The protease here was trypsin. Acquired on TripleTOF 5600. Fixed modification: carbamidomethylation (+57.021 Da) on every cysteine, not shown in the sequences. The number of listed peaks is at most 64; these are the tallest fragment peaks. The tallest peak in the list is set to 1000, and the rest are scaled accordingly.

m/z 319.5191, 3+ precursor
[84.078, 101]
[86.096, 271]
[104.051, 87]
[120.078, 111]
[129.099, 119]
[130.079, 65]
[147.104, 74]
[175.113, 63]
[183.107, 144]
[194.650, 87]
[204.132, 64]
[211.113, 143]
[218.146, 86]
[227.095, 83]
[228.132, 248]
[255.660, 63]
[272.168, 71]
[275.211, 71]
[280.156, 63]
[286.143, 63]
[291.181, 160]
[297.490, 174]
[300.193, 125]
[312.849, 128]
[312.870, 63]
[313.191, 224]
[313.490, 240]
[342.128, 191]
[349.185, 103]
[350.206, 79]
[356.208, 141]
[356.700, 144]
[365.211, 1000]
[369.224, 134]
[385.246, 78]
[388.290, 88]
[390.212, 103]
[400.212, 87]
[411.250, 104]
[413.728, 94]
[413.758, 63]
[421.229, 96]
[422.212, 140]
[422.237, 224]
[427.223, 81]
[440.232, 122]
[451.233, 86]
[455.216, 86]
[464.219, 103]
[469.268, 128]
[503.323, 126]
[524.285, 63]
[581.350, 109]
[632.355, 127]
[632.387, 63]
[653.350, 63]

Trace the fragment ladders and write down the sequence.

The uncharged mass of the precursor at m/z 319.5191 (3+) is 955.535 Da.

y ions in order from the C-terminus, measured from water plus a proton (19.018):
y2 275.211: +256.193 = perhaps K + K
y3 388.290: +113.079 = L/I
y4 503.323: +115.033 = D
y5 632.355: +129.032 = E
From the last y ion up to MH+: 324.19 = an open gap

What the steps support is [324.19 Da]EDL[256.193 Da]; they leave the rest open. Leu and Ile weigh the same, so both are written L.

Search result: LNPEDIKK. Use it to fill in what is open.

The gap of 324.19 is LNP, calculated 324.180.
The gap of 256.193 is KK, calculated 256.190.
Peptide mass: 955.534 Da (calculated).

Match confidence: confident, 99%
Peak identities:
ion	m/z
y2	275.21
y3	388.29
y3++	194.65
y4	503.32
y5	632.36
y6++	365.21
y7++	422.24
b2	228.13
y6-H2O++	356.21
y6-NH3++	356.70
PED internal	342.13
PEDI internal	455.22
imm L/I	86.10